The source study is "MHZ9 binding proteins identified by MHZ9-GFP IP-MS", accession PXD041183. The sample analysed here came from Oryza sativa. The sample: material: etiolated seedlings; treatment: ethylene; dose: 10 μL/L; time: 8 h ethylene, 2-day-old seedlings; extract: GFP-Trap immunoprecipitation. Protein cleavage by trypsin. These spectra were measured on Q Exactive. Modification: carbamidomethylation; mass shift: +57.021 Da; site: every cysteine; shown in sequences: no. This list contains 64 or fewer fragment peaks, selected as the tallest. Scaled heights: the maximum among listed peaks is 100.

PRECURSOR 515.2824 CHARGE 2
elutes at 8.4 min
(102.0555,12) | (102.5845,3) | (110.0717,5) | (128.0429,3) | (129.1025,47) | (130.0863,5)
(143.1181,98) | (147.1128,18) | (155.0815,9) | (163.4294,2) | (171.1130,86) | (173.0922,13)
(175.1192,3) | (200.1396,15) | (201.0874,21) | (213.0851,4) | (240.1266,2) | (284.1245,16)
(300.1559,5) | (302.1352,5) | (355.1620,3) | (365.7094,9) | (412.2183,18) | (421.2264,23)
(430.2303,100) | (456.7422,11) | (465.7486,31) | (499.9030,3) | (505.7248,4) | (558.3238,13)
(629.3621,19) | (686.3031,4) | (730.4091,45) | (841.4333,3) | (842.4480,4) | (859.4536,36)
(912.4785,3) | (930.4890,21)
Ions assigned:
y1 +K: 147.1128
y4 +PGE: 430.2303
y5 +K: 558.3238
y6 +A: 629.3621
y7 +T: 730.4091
y7^2+: 365.7094
y8 +E: 859.4536
y9 +A: 930.4890
y9^2+: 465.7486
b2 +VA: 171.1130
b3 +E: 300.1559
y1-H2O: 129.1025
y1-NH3: 130.0863
y4-H2O: 412.2183
y8-H2O^2+: 421.2264
y9-H2O: 912.4785
y9-H2O^2+: 456.7422
a2: 143.1181
PG internal: 155.0815
TA internal: 173.0922
AK internal: 200.1396
AE internal: 201.0874
PGE internal: 284.1245
AET internal: 302.1352
immonium E: 102.0555
Leading candidate: VAETAKPGEK
Chance of being right: 0.99
PTMs: none; Precursor mass error: +0.0 ppm; Intensity explained: 94%; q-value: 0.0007; Observed mass: 1028.550 Da; Order not fixed by the main ion series: P7-E9